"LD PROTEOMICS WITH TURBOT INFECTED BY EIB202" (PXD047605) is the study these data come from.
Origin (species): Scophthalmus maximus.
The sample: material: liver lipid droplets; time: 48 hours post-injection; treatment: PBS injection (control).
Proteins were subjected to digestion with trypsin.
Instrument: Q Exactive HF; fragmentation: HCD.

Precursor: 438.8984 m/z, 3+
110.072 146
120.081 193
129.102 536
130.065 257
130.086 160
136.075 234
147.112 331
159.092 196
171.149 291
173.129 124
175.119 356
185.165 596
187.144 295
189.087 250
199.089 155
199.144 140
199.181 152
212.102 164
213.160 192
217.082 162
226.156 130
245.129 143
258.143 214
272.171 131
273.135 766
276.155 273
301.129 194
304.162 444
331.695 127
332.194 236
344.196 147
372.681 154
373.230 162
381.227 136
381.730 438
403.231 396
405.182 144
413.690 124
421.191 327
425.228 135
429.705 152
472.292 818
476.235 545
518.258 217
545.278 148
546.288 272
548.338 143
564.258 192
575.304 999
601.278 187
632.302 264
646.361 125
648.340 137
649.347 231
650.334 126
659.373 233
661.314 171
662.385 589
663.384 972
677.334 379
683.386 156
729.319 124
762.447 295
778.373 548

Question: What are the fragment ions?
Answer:
  120.081 imm. F
  175.119 y1
  226.156 b2
  304.162 y2
  403.231 y3
  413.690 y7-NH3++
  472.292 b4
  518.258 y4
  632.302 y5
  683.386 b6
  729.319 y6-NH3

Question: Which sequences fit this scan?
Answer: KPFVPNNDVER
Chance of being right: 0.99
Not ruled out: none in contention

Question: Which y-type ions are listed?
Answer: y1, y2, y3, y4 and y5.

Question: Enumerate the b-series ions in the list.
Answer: b2, b4 and b6.

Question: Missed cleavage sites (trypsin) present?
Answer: No missed cleavages.